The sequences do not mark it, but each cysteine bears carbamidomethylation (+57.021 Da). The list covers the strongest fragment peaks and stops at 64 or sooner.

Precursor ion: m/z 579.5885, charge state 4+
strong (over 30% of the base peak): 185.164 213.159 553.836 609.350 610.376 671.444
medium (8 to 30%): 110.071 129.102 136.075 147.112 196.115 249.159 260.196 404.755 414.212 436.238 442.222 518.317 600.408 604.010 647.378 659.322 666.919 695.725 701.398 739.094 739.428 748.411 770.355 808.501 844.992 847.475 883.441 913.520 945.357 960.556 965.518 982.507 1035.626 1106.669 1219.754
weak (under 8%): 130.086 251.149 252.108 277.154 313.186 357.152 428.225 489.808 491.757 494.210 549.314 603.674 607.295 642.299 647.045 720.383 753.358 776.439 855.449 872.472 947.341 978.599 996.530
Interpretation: VLYLHNNQLLAGGLHAGKVIKG (confidence 60%)
Observed mass: 2314.325 Da
Fragment ions: imm H = 110.071, imm Y = 136.075, a2 = 185.164, b2 = 213.159, int. NNQ = 357.152, int. YLH = 414.212, b8++ = 491.757, int. HNNQ = 494.210, y19+++ = 647.378, y21+++ = 739.428, b8 = 982.507

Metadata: Biological source: Homo sapiens. Frag. method: HCD.